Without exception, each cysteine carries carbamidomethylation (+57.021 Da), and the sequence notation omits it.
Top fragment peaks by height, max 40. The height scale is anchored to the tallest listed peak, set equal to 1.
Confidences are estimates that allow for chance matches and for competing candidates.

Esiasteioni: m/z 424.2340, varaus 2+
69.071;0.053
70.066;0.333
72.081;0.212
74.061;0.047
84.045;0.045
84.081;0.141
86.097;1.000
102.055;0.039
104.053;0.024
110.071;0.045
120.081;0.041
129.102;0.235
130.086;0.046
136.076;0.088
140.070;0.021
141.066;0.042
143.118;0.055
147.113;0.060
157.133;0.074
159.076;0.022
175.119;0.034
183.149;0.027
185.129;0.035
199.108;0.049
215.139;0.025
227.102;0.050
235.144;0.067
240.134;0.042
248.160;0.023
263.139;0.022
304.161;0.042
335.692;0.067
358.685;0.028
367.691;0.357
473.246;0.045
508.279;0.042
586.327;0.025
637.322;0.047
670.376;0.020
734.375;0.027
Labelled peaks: y(1) +K at 147.113 | y(2) +T at 248.160 | y(4) +IM[Oxidation] at 508.279 | y(5) +E at 637.322 | y(6) +P at 734.375 | y(6)++ at 367.691 | y(1)-H2O at 129.102 | y(1)-NH3 at 130.086 | y(6)-CH4SO at 670.376 | y(6)-CH4SO++ at 335.692 | y(6)-H2O++ at 358.685 | a(2) at 183.149 | internal-PE-CO at 199.108 | internal-PE at 227.102 | imm P at 70.066 | imm T at 74.061 | imm E-H2O at 84.045 | imm K-NH3 at 84.081 | imm L/I at 86.097 | imm E at 102.055 | imm M at 104.053
Rank 1: IPEIM[Oxidation]TK (0.99)
PTMs: oxidation on M5; Elemental formula: C37H66N8O12S; Precursor error: +1.6 ppm; Matched intensity: 73%; Species: Aliivibrio salmonicida; Precursor neutral mass: 846.453 Da

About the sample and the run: The sample originates from Aliivibrio salmonicida LFI1238. The protein sample was treated with trypsin for digestion. The instrument was Q Exactive, and the fragmentation method was HCD.